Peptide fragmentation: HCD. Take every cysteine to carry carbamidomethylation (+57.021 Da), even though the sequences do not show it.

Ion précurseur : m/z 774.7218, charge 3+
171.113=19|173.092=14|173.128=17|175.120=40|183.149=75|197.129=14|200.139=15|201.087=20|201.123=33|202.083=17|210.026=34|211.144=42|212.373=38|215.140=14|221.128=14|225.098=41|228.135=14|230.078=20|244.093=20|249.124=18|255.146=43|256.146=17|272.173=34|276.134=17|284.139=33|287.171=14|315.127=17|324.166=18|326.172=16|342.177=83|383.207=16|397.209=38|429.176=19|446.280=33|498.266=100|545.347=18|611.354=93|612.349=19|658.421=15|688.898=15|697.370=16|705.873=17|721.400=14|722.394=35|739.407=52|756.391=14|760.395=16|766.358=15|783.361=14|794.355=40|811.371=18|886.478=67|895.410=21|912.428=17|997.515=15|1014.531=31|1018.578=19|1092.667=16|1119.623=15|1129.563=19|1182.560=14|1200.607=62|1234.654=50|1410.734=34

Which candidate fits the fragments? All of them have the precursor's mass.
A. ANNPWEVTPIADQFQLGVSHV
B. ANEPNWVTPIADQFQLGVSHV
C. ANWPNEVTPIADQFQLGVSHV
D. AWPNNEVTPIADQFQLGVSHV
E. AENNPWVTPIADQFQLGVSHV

E.

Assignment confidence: very high, 99%
Assigned peaks: 498.266 y5, 611.354 y6, 342.177 y3, 183.149 internal PI-CO, 886.478 y8, 1200.607 y11, 739.407 y7, 255.146 y2, 211.144 internal PI, 225.098 internal SH, 794.355 b7-NH3, 397.209 internal PIAD, 722.394 y7-NH3, 1410.734 y13, 284.139 internal PW, 201.123 internal VT, 1014.531 y9, 895.410 b8-NH3, 244.093 internal EN, 201.087 b2, 429.176 b4, 171.113 internal LG, 1129.563 y10, 811.371 b7, 324.166 y3-H2O, 315.127 b3, 173.128 internal VT-CO, 276.134 internal QF, 256.146 internal PW-CO, 705.873 y13 2+, 912.428 b8, 383.207 internal PWV, 697.370 y13-NH3 2+, 997.515 y9-NH3, 756.391 y14 2+, 721.400 y7-H2O, 221.128 y4 2+, 173.092 a2